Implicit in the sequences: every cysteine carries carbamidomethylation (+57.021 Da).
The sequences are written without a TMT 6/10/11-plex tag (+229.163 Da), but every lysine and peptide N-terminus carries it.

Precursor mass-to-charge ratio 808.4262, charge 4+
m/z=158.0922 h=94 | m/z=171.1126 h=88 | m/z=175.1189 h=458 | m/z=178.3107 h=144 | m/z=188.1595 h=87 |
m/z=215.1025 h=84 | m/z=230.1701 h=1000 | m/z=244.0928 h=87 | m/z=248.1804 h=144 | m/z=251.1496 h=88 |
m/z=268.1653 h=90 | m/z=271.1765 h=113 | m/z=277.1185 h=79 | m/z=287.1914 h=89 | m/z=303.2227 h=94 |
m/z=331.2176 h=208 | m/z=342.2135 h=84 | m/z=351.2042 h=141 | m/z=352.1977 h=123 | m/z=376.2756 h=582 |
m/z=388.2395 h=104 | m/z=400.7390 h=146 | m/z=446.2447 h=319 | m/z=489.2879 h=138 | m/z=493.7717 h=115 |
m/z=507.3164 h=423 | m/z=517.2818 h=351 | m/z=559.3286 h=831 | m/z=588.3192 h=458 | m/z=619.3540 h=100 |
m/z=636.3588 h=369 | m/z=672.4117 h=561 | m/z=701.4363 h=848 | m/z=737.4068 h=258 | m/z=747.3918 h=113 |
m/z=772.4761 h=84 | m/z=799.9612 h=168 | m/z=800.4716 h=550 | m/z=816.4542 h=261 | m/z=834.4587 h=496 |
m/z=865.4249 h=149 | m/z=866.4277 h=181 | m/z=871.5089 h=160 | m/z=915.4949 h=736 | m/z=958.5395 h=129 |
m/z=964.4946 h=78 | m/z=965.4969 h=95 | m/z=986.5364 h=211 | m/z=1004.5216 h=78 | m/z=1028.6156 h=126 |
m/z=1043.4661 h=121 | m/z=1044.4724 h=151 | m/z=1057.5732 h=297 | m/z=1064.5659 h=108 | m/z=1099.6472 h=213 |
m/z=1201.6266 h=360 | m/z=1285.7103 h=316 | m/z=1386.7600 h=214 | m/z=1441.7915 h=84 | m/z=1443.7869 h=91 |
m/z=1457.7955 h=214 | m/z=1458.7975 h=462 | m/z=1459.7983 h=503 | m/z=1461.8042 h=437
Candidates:
  SELIQASQDPAVTHLMGLFEPTEMK [confident, 99%]
Modifications: only the fixed ones; Molecular formula: C137[13C]8H234N32[15N]2O44S2; Error: -0.4 ppm; Matched intensity: 42%; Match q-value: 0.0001; Precursor neutral mass: 3229.676 Da
Identified fragments:
* 376.2756 = y1
* 507.3164 = y2
* 636.3588 = y3
* 737.4068 = y4
* 834.4587 = y5
* 446.2447 = b2
* 559.3286 = b3
* 672.4117 = b4
* 800.4716 = b5
* 871.5089 = b6
* 958.5395 = b7
* 1201.6266 = b9
* 1004.5216 = b17^2
* 816.4542 = y5-H2O
* 772.4761 = a5
* 268.1653 = int. PAV
* 352.1977 = int. THL
* 619.3540 = int. PAVTHL
* 230.1701 = whole tag
Apparently also in the isolation window: TGEAIVDAALSALR, charge 2, m/z 808.46; its peaks: y1 175.1189, b2 388.2395, b3 517.2818, b4 588.3192, b7 915.4949, b8 986.5364, y10 1028.6156, b9 1057.5732, y11 1099.6472, y13 1285.7103

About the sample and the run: The material is from Mus musculus. Gnotobiotic mice were colonized with a bacterial consortium, a fungal consortium, both, or kept germ-free to study how gut fungi change the host proteome. Jejunal tissue was analysed with TMT 6-plex labelling, with several samples mixed in each run. The protein sample was treated with trypsin for digestion. How were the spectra acquired? On Orbitrap Fusion Lumos, using HCD.